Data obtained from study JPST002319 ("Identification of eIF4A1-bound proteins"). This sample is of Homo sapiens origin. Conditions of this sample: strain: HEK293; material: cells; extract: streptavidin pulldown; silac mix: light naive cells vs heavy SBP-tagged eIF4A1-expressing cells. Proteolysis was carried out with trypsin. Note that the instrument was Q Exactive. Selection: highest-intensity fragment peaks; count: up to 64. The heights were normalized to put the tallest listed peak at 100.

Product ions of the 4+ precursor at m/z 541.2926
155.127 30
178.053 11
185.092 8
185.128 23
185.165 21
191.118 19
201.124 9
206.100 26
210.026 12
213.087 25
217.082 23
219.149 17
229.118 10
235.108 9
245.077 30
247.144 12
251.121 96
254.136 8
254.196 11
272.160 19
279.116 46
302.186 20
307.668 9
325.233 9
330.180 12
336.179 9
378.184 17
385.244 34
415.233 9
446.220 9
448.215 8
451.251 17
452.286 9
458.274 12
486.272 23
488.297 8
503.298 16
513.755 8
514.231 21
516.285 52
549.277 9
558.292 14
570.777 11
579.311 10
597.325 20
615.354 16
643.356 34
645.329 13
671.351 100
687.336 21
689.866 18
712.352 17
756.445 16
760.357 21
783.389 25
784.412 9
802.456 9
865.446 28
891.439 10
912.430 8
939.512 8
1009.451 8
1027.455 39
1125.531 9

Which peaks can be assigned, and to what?
155.127 y1
254.196 y2
307.668 b5++
325.233 y3
336.179 b6++
415.233 b3
458.274 a4
486.272 b4
488.297 y4
643.356 a6
671.351 b6
689.866 y12++
802.456 y7
939.512 y8

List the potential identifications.
R[Label:13C(6)15N(4)]FTAQGLPDLNHSQVYAVK[Label:13C(6)15N(2)]
Est. probability: 0.99

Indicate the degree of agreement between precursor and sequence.
Expected m/z 541.2923; deviation +0.6 ppm.

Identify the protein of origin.
Regulator of nonsense transcripts 1 (UPF1, Q92900), residues 473 to 491.

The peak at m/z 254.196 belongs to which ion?
Identity of m/z 254.196: y2 - the last 2 residues (VK), charge 1+.

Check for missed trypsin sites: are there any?
None present.